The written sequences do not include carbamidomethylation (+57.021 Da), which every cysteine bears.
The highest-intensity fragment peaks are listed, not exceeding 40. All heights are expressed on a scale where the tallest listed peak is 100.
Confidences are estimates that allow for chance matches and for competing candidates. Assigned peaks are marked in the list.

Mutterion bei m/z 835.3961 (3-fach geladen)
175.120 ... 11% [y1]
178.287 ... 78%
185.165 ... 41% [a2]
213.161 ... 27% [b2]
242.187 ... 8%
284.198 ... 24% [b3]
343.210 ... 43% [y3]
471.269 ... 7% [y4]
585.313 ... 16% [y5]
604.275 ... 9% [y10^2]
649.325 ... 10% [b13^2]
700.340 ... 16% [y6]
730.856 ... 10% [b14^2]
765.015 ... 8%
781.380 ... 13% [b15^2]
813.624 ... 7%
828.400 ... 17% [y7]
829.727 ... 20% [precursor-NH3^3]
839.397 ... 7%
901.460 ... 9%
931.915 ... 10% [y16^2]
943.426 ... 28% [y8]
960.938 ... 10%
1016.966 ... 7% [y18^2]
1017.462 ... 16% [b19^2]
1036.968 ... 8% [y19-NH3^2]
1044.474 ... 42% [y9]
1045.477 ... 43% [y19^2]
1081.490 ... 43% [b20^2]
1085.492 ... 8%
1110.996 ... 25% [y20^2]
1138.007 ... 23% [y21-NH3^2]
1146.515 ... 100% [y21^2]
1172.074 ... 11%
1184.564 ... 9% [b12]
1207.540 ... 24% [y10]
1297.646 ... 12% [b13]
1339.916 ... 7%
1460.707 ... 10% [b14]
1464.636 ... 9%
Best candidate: LVAMGGIGHTSCLYTDQDNQPAR, probability 99%
Formula: C104H166N32O36S2
Error: +3.2 ppm
Explained intensity: 80%
Cleavages seen: 15 of 22
From protein: Bifunctional aldehyde-alcohol dehydrogenase AdhE (adhE, P0A9Q8)
Residues: 359-381
Protein's organism: Escherichia coli
Neutral mass: 2503.166 Da
Order not fixed by the main ion series: L1-V2, G6-I7, G8-C12, P21-A22

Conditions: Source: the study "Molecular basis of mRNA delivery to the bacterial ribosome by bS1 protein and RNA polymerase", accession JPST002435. Taxon: Escherichia coli. Experimental condition: fraction: peptide SEC fraction 7. Proteins were cut into peptides with trypsin. MS2 spectra: HCD, acquired on Orbitrap Fusion Lumos.